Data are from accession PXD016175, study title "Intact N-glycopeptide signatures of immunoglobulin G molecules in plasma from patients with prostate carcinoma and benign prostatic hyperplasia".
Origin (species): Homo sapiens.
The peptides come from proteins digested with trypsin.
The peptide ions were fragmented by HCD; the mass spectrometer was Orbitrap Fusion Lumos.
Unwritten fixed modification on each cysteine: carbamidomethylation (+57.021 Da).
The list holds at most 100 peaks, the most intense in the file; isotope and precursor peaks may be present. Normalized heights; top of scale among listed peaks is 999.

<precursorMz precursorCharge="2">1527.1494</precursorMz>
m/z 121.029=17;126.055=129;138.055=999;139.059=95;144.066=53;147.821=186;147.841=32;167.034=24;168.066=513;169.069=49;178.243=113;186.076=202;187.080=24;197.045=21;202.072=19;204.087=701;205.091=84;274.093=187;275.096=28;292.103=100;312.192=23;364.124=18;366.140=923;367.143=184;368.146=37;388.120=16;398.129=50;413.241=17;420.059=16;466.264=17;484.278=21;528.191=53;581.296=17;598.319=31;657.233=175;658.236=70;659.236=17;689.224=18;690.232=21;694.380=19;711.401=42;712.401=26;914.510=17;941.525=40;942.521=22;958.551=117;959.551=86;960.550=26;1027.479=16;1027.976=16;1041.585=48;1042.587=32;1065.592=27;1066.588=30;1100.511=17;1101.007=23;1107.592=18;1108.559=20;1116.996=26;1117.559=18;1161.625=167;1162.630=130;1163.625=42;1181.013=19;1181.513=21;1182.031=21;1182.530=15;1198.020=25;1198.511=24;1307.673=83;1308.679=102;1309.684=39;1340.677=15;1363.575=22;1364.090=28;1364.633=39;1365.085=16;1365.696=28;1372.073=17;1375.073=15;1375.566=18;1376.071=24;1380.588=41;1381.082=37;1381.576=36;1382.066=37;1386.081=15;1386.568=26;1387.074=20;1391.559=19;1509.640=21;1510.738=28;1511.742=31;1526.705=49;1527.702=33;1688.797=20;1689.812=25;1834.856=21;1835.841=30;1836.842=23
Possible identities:
#1 TPLTANITK plus an N-glycan near 2093 Da; its composition is open, taking the precursor as the M+2 isotope peak (90%)
Peak identities: ox HexNAc fragment (138.06), ox HexNAc fragment 13C (139.06), ox HexNAc fragment (144.07), ox HexNAc-2H2O (168.07), ox HexNAc-2H2O 13C (169.07), ox HexNAc-H2O (186.08), ox HexNAc-H2O 13C (187.08), ox HexNAc (204.09), ox HexNAc 13C (205.09), b3 (312.19), ox HexHexNAc (366.14), ox HexHexNAc 13C (367.14), ox HexHexNAc 13C2 (368.15), b4 (413.24), b5-18 (466.26), b5 (484.28), ox Hex2HexNAc (528.19), b6-17 (581.30), b6 (598.32), b7-17 (694.38), b7 (711.40), b7 13C (712.40), Y0 (958.55), Y0 13C (959.55), Y0 13C2 (960.55), Y1 (1161.63), Y1 13C (1162.63), Y1 13C2 (1163.63), Y1+Fuc (1307.67), Y1+Fuc 13C (1308.68), Y1+Fuc 13C2 (1309.68), Y4 (1688.80), Y4 13C (1689.81)